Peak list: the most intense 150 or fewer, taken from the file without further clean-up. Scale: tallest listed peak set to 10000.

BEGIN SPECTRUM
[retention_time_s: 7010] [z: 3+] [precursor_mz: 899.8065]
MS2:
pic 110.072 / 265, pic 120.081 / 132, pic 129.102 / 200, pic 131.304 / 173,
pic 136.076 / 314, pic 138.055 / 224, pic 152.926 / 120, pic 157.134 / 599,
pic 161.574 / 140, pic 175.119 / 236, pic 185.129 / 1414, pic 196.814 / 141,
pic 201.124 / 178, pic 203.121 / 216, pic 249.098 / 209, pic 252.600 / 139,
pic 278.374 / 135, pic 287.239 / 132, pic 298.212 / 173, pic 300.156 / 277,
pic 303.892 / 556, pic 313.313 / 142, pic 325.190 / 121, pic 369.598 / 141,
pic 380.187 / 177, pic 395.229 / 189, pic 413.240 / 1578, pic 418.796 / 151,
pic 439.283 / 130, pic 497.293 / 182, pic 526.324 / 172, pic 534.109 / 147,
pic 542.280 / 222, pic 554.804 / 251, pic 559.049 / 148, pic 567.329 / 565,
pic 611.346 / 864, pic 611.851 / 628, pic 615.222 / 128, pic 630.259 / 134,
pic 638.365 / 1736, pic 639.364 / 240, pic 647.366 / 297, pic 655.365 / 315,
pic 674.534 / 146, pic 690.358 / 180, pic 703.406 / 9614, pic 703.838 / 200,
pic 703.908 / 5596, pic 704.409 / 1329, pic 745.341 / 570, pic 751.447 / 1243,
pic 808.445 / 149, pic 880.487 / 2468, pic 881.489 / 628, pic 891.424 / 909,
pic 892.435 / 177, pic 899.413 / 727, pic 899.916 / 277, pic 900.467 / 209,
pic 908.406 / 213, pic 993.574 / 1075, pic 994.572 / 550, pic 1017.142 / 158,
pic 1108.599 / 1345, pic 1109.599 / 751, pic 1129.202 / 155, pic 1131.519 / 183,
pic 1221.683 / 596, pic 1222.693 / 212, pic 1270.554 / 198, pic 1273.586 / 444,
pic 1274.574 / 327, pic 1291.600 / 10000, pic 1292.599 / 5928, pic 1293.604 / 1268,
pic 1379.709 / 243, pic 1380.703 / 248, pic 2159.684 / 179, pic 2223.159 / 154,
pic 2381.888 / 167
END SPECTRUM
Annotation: 567.329 y4+, 638.365 y5+, 751.447 y6+, 880.487 y7+, 993.574 y8+, 497.293 y8++, 1108.599 y9+, 554.804 y9++, 1221.683 y10+, 611.346 y10++, 703.406 y12++, 129.102 y1-H2O+, 157.134 internal-LA-CO, 185.129 internal-LA, 298.212 internal-LAL, 300.156 internal-ALD, 413.240 internal-LALD, 136.076 imm(Y), 611.851 y10++ isotope, 639.364 y5+ isotope, 703.908 y12++ isotope, 704.409 y12++ 2nd isotope, 881.489 y7+ isotope, 994.572 y8+ isotope, 1109.599 y9+ isotope, 1222.693 y10+ isotope
Putative peptide: REYQ[Deamidated]ELMNVKLALDIEIATYRK (35%); REYQELMN[Deamidated]VKLALDIEIATYRK (30%); REYQELMNVKLALDIEIATYRK at M+1 (20%)
Taxon: Homo sapiens
Neutral mass: 2696.398 Da

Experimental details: Species sampled: Homo sapiens. Conditions of this sample: material: stimulated saliva; extract: LysC and trypsin digest; method: nano-LC C18 reversed phase, Q Exactive HF, top12 DDA HCD. Fragmentation | HCD.